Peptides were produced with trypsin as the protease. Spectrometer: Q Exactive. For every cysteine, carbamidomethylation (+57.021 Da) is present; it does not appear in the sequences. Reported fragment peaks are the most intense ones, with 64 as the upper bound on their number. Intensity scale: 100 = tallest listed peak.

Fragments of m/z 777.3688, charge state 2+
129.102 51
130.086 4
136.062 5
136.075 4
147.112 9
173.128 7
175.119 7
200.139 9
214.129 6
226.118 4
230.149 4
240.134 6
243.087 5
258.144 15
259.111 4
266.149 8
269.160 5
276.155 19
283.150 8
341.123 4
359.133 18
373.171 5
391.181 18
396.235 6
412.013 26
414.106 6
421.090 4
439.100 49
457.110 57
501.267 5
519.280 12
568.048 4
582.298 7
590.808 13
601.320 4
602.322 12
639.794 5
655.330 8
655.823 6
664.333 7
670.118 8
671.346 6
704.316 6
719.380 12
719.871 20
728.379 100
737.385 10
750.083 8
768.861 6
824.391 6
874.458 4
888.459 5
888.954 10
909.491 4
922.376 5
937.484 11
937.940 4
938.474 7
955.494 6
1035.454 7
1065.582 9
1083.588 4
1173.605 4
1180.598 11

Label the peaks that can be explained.
y1 +K at 147.11, y2 +E at 276.16, y3 +D at 391.18, y4 +K at 519.28, y7 +NQI at 874.46, y10 +IGE at 1173.61, b2 +RG at 214.13, b8 at 922.38, b9 +I at 1035.45, b11(2+) +KD at 639.79, b12(2+) +E at 704.32, y1-H2O at 129.10, y1-NH3 at 130.09, y2-H2O at 258.14, y3-H2O at 373.17, y4-H2O at 501.27, b3-H3PO4 at 283.15, b4-H3PO4 at 396.24, b6-H3PO4 at 582.30, b8-H3PO4 at 824.39, b9-H3PO4 at 937.48, b10-H3PO4 at 1065.58, b11-H3PO4 at 1180.60, b11-H3PO4(2+) at 590.81, b12-H3PO4(2+) at 655.33, precursor-H3PO4(2+) at 728.38, precursor-NH3(2+) at 768.86

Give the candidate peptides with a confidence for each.
RGS(+79.97)IGENQIKDEK
Reliability: 99%